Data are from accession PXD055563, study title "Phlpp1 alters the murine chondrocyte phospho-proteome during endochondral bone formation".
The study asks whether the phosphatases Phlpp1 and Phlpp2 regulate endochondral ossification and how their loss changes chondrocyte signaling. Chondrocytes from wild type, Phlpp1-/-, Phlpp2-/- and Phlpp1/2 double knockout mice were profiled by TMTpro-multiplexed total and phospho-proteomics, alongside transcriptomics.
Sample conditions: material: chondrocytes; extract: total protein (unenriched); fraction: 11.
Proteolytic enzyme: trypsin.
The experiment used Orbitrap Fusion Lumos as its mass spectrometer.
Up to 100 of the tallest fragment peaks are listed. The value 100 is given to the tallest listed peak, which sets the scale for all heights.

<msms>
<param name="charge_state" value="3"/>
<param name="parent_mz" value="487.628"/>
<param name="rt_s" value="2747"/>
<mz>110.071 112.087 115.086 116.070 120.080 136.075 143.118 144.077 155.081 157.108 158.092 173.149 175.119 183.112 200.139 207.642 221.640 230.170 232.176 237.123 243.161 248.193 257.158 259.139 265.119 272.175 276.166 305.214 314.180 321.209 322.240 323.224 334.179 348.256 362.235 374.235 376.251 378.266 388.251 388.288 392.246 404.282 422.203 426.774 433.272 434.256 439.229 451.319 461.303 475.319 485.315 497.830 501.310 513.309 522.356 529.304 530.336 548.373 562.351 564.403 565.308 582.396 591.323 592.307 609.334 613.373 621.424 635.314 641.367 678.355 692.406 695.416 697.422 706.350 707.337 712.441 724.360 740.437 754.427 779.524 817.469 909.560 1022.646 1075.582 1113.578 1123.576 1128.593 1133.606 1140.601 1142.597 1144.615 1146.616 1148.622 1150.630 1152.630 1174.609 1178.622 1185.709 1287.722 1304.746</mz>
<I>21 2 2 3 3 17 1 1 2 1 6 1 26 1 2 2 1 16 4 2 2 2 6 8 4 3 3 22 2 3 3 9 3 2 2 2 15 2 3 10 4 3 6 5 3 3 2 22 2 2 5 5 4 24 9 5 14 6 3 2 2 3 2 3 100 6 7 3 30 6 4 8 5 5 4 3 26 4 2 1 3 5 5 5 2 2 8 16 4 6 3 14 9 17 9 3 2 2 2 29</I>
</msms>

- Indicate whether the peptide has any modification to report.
  Yes, namely a TMTpro tag on the N-terminus, a TMTpro tag on K1 and deamidation on N2.

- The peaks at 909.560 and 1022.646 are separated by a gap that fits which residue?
  The step is 113.086; leucine or isoleucine (L/I) has residue mass 113.084 and matches it.

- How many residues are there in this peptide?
  It contains 7 residues.

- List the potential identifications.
  (tmtpro)-K(tmtpro)N(deam)GLYTR
Match confidence: 0.99

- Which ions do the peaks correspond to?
  y1 +R (175.119) | y2 +T (276.166) | y3 +Y (439.229) | y5 +GL (609.334) | y6 +N(deam) (724.360) | b2++ +(tmtpro)-K(tmtpro)N(deam) (426.774) | b3 +G (909.560) | b4 +L (1022.646) | b5 +Y (1185.709) | y1-H2O (157.108) | y1-NH3 (158.092) | y2-NH3 (259.139) | y3-NH3 (422.203) | y5-H2O (591.323) | y5-NH3 (592.307) | y6-H2O (706.350) | y6-NH3 (707.337) | imm R-NH3 (112.087) | imm Y (136.075) | cleaved tag (305.214)

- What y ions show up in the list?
  y1, y2, y3, y5 and y6.

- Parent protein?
  Protein sidekick-2 (Sdk2, Q6V4S5), residues 2011 to 2017.

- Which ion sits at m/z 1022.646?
  The ion at m/z 1022.646 is b4, corresponding to the first 4 residues (KNGL), charge 1+.

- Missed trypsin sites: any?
  Yes, 1: after K1.